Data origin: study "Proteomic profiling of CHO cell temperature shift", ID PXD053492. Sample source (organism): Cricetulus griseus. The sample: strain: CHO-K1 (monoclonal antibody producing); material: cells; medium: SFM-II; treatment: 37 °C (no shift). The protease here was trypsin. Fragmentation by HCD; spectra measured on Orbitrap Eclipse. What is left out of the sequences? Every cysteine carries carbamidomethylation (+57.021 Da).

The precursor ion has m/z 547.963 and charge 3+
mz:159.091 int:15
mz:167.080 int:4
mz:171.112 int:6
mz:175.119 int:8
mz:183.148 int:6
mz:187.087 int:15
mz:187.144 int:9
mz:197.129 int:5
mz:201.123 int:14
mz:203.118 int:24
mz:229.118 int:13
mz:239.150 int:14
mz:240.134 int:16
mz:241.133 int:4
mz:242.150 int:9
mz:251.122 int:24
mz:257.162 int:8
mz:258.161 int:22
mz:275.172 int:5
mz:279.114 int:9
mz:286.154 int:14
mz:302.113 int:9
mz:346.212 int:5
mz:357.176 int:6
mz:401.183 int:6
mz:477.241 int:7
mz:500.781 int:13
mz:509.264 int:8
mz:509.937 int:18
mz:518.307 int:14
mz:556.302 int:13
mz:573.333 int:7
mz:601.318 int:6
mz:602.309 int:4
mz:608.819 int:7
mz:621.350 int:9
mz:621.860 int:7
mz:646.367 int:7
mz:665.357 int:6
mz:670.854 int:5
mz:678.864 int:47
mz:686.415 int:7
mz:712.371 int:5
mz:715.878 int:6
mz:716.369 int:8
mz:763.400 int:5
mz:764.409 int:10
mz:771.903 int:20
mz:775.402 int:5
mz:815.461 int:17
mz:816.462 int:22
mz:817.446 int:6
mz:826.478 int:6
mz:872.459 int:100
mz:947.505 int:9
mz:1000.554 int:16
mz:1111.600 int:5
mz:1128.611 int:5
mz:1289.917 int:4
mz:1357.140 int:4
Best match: VWDLQKPEQPVFR 99%
Elemental formula: C77H116N20O20
Monoisotopic mass: 1640.8675 Da
Matched intensity: 54%
Cleavages seen: 10 of 12
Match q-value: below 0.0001
Fragment ions: 175.119 = y1 +R, 518.307 = y4 +PVF, 646.367 = y5 +Q, 775.402 = y6 +E, 872.459 = y7 +P, 1000.554 = y8 +K, 500.781 = y8++, 1128.611 = y9 +Q, 621.350 = y10++ +L, 678.864 = y11++ +D, 771.903 = y12++ +W, 286.154 = b2 +VW, 401.183 = b3 +D, 556.302 = y9-NH3++, 602.309 = b10-H2O++, 258.161 = a2, 197.129 = internal-PV, 201.123 = internal-DL-CO, 229.118 = internal-DL, 242.150 = internal-LQ, 257.162 = internal-QK, 302.113 = internal-WD, 357.176 = internal-DLQ, 159.091 = imm(W)